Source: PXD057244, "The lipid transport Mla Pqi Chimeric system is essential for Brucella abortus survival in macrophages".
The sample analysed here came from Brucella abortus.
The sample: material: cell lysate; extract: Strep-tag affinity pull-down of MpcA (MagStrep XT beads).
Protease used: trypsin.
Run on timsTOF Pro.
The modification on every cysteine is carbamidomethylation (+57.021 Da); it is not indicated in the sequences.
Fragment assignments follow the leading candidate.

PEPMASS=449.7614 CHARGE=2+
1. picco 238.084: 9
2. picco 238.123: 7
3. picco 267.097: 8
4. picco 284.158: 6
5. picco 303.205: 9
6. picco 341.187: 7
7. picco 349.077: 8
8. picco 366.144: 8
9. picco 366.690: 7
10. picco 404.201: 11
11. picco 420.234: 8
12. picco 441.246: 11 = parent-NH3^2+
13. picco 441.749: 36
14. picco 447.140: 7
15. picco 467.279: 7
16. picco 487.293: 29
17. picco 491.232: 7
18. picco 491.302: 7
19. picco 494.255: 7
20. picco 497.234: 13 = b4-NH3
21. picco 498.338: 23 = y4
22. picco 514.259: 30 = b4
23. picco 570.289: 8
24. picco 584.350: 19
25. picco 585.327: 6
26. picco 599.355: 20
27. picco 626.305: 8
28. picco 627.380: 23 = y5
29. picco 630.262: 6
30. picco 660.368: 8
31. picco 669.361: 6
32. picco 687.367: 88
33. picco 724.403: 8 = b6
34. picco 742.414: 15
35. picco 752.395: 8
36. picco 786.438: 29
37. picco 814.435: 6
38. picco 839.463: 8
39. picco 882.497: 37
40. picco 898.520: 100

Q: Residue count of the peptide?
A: Its length is 7 residues.

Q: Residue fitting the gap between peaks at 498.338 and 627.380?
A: They sit 129.042 apart, and that matches glutamate (E) (residue mass 129.043).

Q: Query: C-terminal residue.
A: Residue: arginine (R).

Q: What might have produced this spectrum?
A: RDELIPR
P(correct): 99%

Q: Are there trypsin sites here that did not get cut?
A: 1, after R1.